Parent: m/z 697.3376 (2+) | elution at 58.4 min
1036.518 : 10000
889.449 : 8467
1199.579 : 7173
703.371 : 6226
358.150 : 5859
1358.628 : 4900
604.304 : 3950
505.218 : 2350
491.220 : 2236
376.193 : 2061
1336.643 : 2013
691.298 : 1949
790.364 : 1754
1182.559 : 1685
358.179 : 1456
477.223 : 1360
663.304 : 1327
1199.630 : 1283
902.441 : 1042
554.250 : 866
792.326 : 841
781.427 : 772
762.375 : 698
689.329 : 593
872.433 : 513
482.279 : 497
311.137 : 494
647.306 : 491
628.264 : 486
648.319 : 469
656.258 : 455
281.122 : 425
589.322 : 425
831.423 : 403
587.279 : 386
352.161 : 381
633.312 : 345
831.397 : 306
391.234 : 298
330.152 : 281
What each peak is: 311.137 (YF internal) | 330.152 (a3) | 358.150 (b3) | 358.179 (y3-H2O) | 376.193 (y3) | 477.223 (a4) | 491.220 (y4) | 505.218 (b4) | 587.279 (y5-NH3) | 604.304 (y5) | 663.304 (a5) | 691.298 (b5) | 703.371 (y6) | 762.375 (a6) | 790.364 (b6) | 889.449 (y7) | 1036.518 (y8) | 1182.559 (y9-NH3) | 1199.579 (y9) | 1336.643 (y10)
Call: GHYFWVLDSNR (confident)
Theoretical neutral mass: 1392.6575 Da; Cleavages seen: 8 of 10; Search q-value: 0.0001; Measured neutral mass: 1392.661 Da; Residues the ladder does not order: S9-R11

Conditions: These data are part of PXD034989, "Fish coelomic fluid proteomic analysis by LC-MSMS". enzyme=trypsin. Tandem mass spectra were obtained on timsTOF Pro.